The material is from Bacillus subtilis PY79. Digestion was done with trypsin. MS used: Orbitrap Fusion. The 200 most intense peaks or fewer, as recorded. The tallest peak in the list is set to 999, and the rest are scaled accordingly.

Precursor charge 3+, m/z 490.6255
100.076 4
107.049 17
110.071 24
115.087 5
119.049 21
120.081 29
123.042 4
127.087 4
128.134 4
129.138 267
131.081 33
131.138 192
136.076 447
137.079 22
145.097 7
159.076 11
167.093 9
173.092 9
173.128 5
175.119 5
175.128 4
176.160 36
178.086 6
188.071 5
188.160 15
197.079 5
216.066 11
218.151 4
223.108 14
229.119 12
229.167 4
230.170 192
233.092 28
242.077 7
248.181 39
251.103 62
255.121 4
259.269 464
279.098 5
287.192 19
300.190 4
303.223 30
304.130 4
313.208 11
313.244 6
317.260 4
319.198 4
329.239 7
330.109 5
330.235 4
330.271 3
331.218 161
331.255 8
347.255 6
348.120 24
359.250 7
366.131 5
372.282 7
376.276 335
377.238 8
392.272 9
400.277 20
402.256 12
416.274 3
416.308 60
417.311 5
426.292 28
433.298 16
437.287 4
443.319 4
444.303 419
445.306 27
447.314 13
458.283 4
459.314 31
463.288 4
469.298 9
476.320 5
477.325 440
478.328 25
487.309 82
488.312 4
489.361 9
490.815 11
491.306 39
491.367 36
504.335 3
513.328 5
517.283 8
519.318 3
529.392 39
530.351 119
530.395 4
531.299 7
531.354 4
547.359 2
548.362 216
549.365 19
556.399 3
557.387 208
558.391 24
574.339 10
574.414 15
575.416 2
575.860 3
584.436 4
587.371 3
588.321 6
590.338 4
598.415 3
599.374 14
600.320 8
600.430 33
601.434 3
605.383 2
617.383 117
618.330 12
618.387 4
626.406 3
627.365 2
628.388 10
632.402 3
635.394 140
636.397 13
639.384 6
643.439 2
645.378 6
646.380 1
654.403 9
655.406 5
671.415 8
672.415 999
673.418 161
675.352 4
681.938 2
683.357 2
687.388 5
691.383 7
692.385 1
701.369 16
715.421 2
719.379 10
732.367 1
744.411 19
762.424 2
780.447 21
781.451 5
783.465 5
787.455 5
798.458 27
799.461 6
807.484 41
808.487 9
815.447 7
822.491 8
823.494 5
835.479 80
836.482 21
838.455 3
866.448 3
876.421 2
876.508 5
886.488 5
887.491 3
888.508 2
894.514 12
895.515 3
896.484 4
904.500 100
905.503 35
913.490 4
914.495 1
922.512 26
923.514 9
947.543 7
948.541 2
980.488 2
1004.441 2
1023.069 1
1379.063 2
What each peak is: 376.276 is y1 +K(+229.16) | 477.325 is y2 +T | 548.362 is y3 +A | 635.394 is y4 +S | 798.458 is y5 +Y | 913.490 is y6 +D | 331.218 is b1 +(+229.16)-T | 444.303 is b2 +L | 557.387 is b3 +I | 672.415 is b4 +D | 835.479 is b5 +Y | 922.512 is b6 +S | 359.250 is y1-NH3 | 459.314 is y2-H2O | 530.351 is y3-H2O | 617.383 is y4-H2O | 780.447 is y5-H2O | 426.292 is b2-H2O | 654.403 is b4-H2O | 904.500 is b6-H2O | 303.223 is a1 | 416.308 is a2 | 529.392 is a3 | 807.484 is a5 | 894.514 is a6 | 131.081 is internal-SA-CO | 145.097 is internal-AT-CO | 159.076 is internal-SA | 173.092 is internal-AT | 223.108 is internal-YS-CO | 229.119 is internal-ID | 233.092 is internal-YS-H2O | 251.103 is internal-YS | 279.098 is internal-DY | 348.120 is internal-DYS-H2O | 366.131 is internal-DYS | 136.076 is immonium Y | 230.170 is whole tag | 128.134 is reporter ion | 129.138 is reporter ion | 131.138 is reporter ion | 137.079 is immonium Y M+1 | 417.311 is a2 M+1 | 445.306 is b2 M+1 | 478.328 is y2 M+1 | 530.395 is a3 M+1 | 531.354 is y3-H2O M+1 | 549.365 is y3 M+1 | 558.391 is b3 M+1 | 618.387 is y4-H2O M+1 | 636.397 is y4 M+1 | 655.406 is b4-H2O M+1 | 673.418 is b4 M+1 | 781.451 is y5-H2O M+1 | 799.461 is y5 M+1 | 808.487 is a5 M+1 | 836.482 is b5 M+1 | 895.515 is a6 M+1 | 905.503 is b6-H2O M+1 | 914.495 is y6 M+1 | 923.514 is b6 M+1
ID: (+229.16)-TLIDYSATK(+229.16)
Confidence in the match: very strong, 99%
Runners-up: nothing close
Modified residues: a TMT 6/10/11-plex tag on the N-terminus and a TMT 6/10/11-plex tag on K9
Mass error: +0.3 ppm
Source protein: Uncharacterized oxidoreductase YhxC (yhxC, P40397)
Species: Bacillus subtilis